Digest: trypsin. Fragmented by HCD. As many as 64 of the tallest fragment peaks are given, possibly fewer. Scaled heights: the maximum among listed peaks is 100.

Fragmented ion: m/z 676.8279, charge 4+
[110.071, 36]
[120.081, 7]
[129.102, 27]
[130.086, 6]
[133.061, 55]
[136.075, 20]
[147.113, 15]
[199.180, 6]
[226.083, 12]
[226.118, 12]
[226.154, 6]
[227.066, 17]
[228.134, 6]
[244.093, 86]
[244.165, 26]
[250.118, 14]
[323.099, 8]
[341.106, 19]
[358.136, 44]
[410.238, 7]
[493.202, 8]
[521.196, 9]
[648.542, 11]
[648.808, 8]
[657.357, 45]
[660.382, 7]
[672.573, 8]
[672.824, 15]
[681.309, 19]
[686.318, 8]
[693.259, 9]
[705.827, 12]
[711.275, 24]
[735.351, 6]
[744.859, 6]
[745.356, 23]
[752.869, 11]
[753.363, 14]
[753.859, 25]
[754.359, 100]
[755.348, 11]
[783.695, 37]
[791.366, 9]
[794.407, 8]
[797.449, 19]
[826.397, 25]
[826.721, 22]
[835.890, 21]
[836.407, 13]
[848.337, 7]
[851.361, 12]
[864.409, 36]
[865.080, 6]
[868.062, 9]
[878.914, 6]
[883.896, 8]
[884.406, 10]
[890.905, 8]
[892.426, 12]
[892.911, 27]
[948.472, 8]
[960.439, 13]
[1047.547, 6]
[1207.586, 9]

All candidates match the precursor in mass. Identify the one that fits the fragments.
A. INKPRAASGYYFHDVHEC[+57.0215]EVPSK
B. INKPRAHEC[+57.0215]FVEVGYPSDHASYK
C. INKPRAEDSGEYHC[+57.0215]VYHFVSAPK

It's C: INKPRAEDSGEYHC[+57.0215]VYHFVSAPK. b and y ions with a match: 5 for A, 5 for B and 15 for C.

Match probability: 0.99
Matched peaks: y(1) +K = 147.113, y(2) +P = 244.165, y(9) = 1047.547, y(10) +C[+57.0215] = 1207.586, y(11)^2 +H = 672.824, y(12)^2 +Y = 754.359, y(15)^2 +SGE = 890.905, y(20)^3 = 783.695, y(21)^3 +K = 826.397, y(22)^3 +N = 864.409, b(2) +IN = 228.134, b(15)^2 = 878.914, b(16)^2 +Y = 960.439, b(17)^3 +H = 686.318, b(18)^3 +F = 735.351, y(1)-18 = 129.102, y(1)-17 = 130.086, y(2)-18 = 226.154, y(12)-18^2 = 745.356, prec-17^4 = 672.573, imm. H = 110.071, imm. F = 120.081, imm. Y = 136.075